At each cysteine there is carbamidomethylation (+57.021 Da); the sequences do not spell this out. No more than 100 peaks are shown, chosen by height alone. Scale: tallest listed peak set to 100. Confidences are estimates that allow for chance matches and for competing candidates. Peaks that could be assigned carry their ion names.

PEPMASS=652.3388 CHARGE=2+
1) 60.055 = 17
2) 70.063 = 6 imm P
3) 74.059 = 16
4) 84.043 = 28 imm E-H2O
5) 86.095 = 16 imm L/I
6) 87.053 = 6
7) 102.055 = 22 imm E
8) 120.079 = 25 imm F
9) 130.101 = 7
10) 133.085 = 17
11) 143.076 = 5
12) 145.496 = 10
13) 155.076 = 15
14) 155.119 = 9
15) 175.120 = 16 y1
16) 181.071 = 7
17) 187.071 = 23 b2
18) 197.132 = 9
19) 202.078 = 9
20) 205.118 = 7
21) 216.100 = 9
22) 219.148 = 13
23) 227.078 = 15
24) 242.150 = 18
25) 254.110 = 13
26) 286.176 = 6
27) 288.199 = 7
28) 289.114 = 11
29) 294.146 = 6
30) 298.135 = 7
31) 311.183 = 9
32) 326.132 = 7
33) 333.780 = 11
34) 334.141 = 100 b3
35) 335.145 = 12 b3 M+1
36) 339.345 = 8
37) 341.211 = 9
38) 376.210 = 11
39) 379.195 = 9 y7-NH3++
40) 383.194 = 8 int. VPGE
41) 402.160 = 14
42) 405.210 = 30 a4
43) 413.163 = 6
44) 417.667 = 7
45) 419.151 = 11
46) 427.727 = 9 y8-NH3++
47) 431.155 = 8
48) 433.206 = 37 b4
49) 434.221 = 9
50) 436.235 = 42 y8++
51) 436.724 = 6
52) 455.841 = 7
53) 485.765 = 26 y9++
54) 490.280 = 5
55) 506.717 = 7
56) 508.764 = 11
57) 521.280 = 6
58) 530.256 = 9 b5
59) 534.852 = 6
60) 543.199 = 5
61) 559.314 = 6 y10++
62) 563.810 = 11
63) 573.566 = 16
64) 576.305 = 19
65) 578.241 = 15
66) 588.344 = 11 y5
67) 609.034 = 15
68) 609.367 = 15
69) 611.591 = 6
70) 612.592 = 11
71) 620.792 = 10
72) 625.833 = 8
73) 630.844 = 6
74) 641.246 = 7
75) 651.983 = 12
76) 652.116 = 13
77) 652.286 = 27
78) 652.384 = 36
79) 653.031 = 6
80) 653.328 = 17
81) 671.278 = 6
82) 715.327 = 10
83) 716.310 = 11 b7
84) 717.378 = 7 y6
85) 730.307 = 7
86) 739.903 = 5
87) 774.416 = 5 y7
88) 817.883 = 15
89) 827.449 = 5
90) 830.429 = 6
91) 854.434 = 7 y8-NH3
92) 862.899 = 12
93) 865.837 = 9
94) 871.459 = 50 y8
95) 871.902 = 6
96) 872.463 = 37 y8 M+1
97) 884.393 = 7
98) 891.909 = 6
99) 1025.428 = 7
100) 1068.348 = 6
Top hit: GEFVPGEVISNR (firm)
Mods: none
Chemical formula: C57H90N16O19
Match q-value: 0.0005
Protein: Hydantoinase B/oxoprolinase family protein (hyuB, I3R9W5)
Location: 523-534
Species: Haloferax mediterranei
Order not shown by the fragments: G1-E2, V8-N11

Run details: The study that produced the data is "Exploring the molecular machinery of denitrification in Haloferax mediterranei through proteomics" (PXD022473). Origin (species): Haloferax mediterranei ATCC 33500. Recorded for this sample: strain: R-4 (ATCC 33500); material: membrane fraction (detergent micelles); genotype: wild type; treatment: anaerobic with 50 mM nitrate (denitrifying); time: 6 days anaerobic incubation; medium: 20% salt water with 0.5% yeast extract; extract: Triton X-100 solubilised membrane proteins; method: reversed-phase peptide LC, positive ESI QTOF, Auto MS/MS. The protease here was trypsin. Fragmentation by CID.